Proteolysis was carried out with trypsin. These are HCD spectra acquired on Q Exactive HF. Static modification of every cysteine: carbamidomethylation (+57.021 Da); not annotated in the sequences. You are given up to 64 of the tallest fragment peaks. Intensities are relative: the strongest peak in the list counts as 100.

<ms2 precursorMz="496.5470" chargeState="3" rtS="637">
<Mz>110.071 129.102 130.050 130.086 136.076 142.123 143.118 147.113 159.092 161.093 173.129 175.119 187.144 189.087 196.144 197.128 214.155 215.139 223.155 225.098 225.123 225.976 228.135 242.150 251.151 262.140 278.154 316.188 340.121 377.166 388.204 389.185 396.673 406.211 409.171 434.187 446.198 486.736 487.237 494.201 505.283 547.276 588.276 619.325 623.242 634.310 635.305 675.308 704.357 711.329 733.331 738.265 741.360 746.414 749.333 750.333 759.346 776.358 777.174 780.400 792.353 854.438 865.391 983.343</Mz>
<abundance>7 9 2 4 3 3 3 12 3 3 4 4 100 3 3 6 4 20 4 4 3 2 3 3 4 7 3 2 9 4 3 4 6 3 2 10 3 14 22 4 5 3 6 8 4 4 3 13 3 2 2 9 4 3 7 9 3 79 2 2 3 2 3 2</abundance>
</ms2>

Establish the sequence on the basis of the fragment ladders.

With m/z 496.5470 and charge 3+, the precursor has a neutral mass of 1486.619 Da.

We read the y series from the C-terminus, starting from water plus a proton (19.018):
y1 147.113: +128.095 = K
y2 278.154: +131.041 = M
y3 406.211: +128.057 = Q
y4 505.283: +99.072 = V
y5 619.325: +114.042 = N
y7 865.391: +246.066 = a gap, perhaps D + M
Last y ion to whole peptide (MH+): 622.24 = residues not identified by this step

Reading from the N-terminal end, the b series starts at a proton (1.007):
b2 225.098: +224.091 = a gap, perhaps H + S
b3 340.121: +115.023 = D
b5 494.201: +154.080 = a gap, perhaps G + P
b6 623.242: +129.041 = E
b7 738.265: +115.023 = D
b9 983.343: +245.078 = a gap, perhaps M + N

Across the two ladders, b 738.265 to the complement of y 619.325: 131.04 = M

That gives <224.091>D<154.080>EDMNVQMK; these steps do not settle the rest.

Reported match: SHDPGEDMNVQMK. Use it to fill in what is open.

224.091 = SH (calculated 224.091)
154.080 = PG (calculated 154.074)
Its calculated mass is 1486.618 Da, and the precursor gives 1486.619.

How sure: firm
Fragment ions:
imm(H) 110.071
y1-H2O 129.102
y1-NH3 130.086
y1 147.113
b2 225.098
y2 278.154
b3 340.121
y3-H2O 388.204
y3-NH3 389.185
y3 406.211
b5 494.201
y4 505.283
y5 619.325
b6 623.242
y6-NH3 733.331
b7 738.265
y7 865.391
b9 983.343
Probable co-eluting peptide: TITSSYYR (2+, m/z 495.75): y1 175.119, b2 215.139, b3 316.188, y4 588.276, y5 675.308, y6 776.358